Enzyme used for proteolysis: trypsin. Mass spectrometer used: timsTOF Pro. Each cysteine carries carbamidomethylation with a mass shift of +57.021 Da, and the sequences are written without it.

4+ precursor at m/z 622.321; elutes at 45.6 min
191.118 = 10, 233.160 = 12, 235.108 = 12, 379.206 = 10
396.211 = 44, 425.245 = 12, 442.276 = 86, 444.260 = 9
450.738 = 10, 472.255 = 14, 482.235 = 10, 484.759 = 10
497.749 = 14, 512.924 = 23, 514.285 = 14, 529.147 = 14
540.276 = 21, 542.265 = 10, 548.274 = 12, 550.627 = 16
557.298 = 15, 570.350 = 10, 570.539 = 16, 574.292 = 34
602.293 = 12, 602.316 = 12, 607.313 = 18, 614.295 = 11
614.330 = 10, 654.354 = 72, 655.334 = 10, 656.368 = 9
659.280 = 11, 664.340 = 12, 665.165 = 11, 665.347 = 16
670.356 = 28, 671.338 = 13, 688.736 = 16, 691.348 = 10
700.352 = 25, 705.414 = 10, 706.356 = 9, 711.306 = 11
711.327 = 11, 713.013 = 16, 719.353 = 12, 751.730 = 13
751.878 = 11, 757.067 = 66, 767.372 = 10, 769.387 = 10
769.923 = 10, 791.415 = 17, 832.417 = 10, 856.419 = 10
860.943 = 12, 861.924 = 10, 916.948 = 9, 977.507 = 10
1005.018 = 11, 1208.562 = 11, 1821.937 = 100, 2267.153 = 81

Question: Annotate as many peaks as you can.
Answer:
y17: 1821.937
y4: 442.276
y6: 654.354
y7^2: 396.211
y16^3: 574.292
y13^2: 700.352
y14^3: 512.924
y5-NH3: 540.276
y7: 791.415
y15^3: 550.627
b5: 665.347
y5: 557.298
int. WTAL: 472.255
y9^2: 514.285
y16^2: 860.943
y4-NH3: 425.245
y11^2: 614.330
y13-H2O^2: 691.348
a2: 191.118
int. ALHG: 379.206
b16^2: 916.948

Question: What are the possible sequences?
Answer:
1. AFLFWTALHGDLSHVHPDPAVR, secure, 99%